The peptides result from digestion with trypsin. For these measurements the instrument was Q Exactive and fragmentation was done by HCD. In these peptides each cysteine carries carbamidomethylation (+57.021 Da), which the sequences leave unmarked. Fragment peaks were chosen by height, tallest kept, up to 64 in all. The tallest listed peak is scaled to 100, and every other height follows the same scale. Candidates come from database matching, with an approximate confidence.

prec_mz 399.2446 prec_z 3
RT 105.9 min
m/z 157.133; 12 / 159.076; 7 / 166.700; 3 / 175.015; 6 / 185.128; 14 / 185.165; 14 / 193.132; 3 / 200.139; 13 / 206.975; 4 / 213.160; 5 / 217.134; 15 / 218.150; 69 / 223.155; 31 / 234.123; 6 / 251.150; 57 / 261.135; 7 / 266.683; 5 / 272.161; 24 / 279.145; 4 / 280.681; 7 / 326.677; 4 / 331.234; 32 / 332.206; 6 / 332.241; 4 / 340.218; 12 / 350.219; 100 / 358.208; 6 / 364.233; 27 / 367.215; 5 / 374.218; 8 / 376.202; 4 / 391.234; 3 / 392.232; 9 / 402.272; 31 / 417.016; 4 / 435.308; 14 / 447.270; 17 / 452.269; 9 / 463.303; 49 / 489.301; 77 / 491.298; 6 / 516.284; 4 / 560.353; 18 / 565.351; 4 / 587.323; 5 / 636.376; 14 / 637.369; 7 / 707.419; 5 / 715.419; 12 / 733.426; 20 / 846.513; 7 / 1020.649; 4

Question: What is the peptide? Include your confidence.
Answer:
  VLHIPFSAIAK: confident, 99%

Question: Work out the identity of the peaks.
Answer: b3+ (350.219), y5+ (489.301), y2+ (218.150), int(LH) (251.150), b4+ (463.303), y3+ (331.234), y4+ (402.272), int(LH-CO) (223.155), int(LHI) (364.233), int(SAI) (272.161), y7+ (733.426), b5+ (560.353), y6+ (636.376), a2+ (185.165), int(AI) (185.128), a4+ (435.308), y2-H2O+ (200.139), int(AI-CO) (157.133), y7-H2O+ (715.419), b5++ (280.681), int(SA) (159.076), y8+ (846.513), b3-H2O+ (332.206), y7-H2O++ (358.208), y7++ (367.215), b6+ (707.419), b2+ (213.160), int(PFSAI) (516.284)